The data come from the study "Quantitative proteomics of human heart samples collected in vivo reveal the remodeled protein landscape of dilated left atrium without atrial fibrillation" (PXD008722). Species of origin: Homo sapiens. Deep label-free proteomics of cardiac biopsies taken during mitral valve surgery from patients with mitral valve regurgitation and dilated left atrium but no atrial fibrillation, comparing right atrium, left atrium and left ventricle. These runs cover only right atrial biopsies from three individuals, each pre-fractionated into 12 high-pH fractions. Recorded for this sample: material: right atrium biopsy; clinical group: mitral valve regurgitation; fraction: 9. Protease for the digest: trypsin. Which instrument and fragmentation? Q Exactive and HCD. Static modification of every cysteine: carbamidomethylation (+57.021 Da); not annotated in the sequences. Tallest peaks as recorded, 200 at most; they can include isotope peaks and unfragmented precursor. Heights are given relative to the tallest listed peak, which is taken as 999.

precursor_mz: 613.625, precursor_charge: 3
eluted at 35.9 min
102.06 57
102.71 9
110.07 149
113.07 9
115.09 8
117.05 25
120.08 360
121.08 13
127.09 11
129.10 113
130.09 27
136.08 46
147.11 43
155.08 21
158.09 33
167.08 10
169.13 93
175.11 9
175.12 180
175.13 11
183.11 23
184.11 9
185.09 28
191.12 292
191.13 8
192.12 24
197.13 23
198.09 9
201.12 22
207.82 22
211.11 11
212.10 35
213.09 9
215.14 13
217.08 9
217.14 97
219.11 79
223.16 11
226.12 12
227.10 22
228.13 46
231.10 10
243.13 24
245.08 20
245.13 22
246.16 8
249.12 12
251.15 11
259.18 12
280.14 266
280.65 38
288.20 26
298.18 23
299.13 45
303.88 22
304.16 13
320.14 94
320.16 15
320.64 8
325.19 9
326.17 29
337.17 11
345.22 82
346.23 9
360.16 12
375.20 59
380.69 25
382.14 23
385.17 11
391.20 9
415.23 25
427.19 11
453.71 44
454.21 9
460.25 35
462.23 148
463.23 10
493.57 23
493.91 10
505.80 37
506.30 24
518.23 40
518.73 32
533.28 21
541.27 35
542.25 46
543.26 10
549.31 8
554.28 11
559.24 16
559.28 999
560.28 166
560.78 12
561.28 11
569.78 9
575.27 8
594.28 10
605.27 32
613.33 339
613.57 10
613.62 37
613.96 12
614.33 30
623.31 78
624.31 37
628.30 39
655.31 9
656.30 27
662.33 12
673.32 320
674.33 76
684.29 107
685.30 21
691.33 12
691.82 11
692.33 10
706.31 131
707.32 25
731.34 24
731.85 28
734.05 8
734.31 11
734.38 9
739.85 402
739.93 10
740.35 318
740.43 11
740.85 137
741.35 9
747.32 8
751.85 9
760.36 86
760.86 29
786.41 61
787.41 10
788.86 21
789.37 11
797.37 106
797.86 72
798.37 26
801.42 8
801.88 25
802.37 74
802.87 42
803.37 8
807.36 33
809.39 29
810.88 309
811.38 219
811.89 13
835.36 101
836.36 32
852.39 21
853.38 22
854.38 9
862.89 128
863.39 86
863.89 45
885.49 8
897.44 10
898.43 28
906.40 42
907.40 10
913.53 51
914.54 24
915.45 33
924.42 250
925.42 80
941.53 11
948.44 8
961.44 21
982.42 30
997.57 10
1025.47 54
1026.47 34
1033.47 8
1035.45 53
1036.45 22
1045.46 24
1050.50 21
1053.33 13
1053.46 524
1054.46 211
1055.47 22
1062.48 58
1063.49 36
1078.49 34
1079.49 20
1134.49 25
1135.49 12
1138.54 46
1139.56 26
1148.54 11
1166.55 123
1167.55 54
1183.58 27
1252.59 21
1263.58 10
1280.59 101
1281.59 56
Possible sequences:
1) AFTGREFDELNPSAQ[Deamidated]R: almost certain, 99%
Elemental formula: C79H119N23O28; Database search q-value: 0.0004; Protein: Sarcoplasmic/endoplasmic reticulum calcium ATPase 2 (ATP2A2, P16615); Residues: 651-666; Order taken from the database: A1-F2, E6-F7
Ion assignments:
- E immonium, 102.06
- F immonium, 120.08
- F immonium iso1, 121.08
- y1-NH3, 158.09
- internal PS-H2O, 167.08
- y1, 175.12
- internal NP-CO, 184.11
- internal PS, 185.09
- a2, 191.12
- a2 iso1, 192.12
- internal NP, 212.10
- internal EL-CO, 215.14
- internal DE-CO, 217.08
- b2, 219.11
- internal LN, 228.13
- internal EL, 243.13
- internal DE, 245.08
- internal FT, 249.12
- y5²⁺, 280.14
- y5²⁺ iso1, 280.65
- internal NPS, 299.13
- y2, 304.16
- b3, 320.16
- internal LNP, 325.19
- y6²⁺, 337.17
- y3, 375.20
- internal PSAQ[Deamidated], 385.17
- b8-H2O²⁺, 453.71
- b8-H2O²⁺ iso1, 454.21
- y4, 462.23
- y4 iso1, 463.23
- b9-H2O²⁺, 518.23
- b9-H2O²⁺ iso1, 518.73
- b5, 533.28
- y5-H2O, 541.27
- y5-NH3, 542.25
- y5-NH3 iso1, 543.26
- y5, 559.28
- y5 iso1, 560.28
- y6-H2O, 655.31
- y6-NH3, 656.30
- y6, 673.32
- y6 iso1, 674.33
- y12²⁺, 731.85
- y13-NH3²⁺, 751.85
- y13²⁺, 760.36
- y13²⁺ iso1, 760.86
- y7, 786.41
- y7 iso1, 787.41
- y14-H2O²⁺, 801.88
- y14-NH3²⁺, 802.37
- y14-NH3²⁺ iso1, 802.87
- y14-NH3²⁺ iso2, 803.37
- b7, 809.39
- y14²⁺, 810.88
- y14²⁺ iso1, 811.38
- y14²⁺ iso2, 811.89
- y8-H2O, 897.44
- y8-NH3, 898.43
- b8-H2O, 906.40
- b8-H2O iso1, 907.40
- y8, 915.45
- b8, 924.42
- b8 iso1, 925.42
- a9, 1025.47
- a9 iso1, 1026.47
- b9-H2O, 1035.45
- b9-H2O iso1, 1036.45
- b9, 1053.46
- b9 iso1, 1054.46
- b9 iso2, 1055.47
- a10, 1138.54
- b10-H2O, 1148.54
- b10, 1166.55
- b10 iso1, 1167.55
- a11, 1252.59
- b11, 1280.59
- b11 iso1, 1281.59